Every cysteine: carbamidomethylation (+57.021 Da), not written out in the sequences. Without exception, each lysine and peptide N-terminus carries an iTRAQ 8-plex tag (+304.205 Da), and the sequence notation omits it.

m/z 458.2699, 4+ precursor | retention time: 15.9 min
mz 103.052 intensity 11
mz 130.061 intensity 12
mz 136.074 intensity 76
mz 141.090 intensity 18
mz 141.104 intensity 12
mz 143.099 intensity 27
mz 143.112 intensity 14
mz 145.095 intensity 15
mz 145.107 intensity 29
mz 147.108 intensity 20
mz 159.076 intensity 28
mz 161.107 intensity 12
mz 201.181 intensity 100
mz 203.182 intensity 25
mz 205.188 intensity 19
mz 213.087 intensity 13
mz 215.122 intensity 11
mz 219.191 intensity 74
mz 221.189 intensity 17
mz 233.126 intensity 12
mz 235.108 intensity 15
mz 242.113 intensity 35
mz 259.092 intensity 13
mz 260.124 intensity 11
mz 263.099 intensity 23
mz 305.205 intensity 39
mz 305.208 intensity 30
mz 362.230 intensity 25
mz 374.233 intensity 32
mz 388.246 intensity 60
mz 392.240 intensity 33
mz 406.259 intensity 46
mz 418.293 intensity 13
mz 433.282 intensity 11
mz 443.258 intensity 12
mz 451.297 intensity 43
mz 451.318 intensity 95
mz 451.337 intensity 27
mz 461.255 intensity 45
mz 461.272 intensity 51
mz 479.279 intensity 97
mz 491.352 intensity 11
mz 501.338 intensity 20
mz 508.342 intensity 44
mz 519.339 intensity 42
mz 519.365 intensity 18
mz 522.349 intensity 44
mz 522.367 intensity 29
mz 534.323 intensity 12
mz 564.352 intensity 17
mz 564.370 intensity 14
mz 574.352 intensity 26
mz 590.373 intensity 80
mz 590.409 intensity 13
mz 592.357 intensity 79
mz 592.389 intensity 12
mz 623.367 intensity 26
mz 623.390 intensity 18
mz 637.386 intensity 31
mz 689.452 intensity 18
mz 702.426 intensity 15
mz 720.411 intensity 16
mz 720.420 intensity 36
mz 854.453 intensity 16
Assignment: LGPPNTAQQPAK
Confidence in the match: 90%
Modified residues: only the fixed ones
Protein's organism: Arachis hypogaea
Measured neutral mass: 1829.050 Da
Fragment matches: 374.23 y(4)²⁺, 418.29 b(1), 451.32 y(1), 522.35 y(2)

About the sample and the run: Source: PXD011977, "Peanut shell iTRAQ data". Organism(s): Arachis hypogaea. Sample details: run type: fraction series; material: shell; extract: high-pH reversed-phase peptide fraction; itraq channels: mixed treatment conditions. Protease used: trypsin. The mass spectrometer was TripleTOF 5600.